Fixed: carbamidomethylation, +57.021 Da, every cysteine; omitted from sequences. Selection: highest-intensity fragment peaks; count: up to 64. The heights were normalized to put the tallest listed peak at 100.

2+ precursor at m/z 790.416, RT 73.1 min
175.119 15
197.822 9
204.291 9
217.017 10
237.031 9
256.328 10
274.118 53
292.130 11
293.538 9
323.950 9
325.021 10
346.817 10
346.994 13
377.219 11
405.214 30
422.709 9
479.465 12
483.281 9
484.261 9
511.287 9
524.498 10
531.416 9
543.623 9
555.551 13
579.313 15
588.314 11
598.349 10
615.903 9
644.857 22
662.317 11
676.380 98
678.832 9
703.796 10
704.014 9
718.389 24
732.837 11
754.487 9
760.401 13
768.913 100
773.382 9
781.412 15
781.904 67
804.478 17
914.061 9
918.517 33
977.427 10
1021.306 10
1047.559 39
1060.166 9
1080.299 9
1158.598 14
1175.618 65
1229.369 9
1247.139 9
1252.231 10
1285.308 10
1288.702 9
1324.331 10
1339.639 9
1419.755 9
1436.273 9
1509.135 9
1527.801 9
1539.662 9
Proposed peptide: [+43.0058]-TFIQENKPGFSLR, probability 90%
Mods: carbamylation on the N-terminus
Cleavages seen: 8 of 12
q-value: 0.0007
Neutral mass: 1578.817 Da
Interpreted peaks: y1 (175.119), b2-H2O (274.118), b2 (292.130), a3 (377.219), b3 (405.214), y10-H2O^2 (579.313), y10^2 (588.314), y11^2 (644.857), b5 (662.317), y6 (676.380), y12^2 (718.389), parent-H2O^2 (781.412), parent-NH3^2 (781.904), y7 (804.478), y8 (918.517), y9 (1047.559), y10-NH3 (1158.598), y10 (1175.618), y11 (1288.702)

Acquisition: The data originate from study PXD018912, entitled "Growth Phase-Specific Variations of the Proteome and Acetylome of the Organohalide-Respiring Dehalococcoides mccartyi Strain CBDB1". Species sampled: Dehalococcoides mccartyi CBDB1. The sample: strain: CBDB1; material: cells; medium: carbonate-buffered synthetic medium with acetate, hydrogen and 1,2,3-trichlorobenzene. Digestion enzyme: trypsin.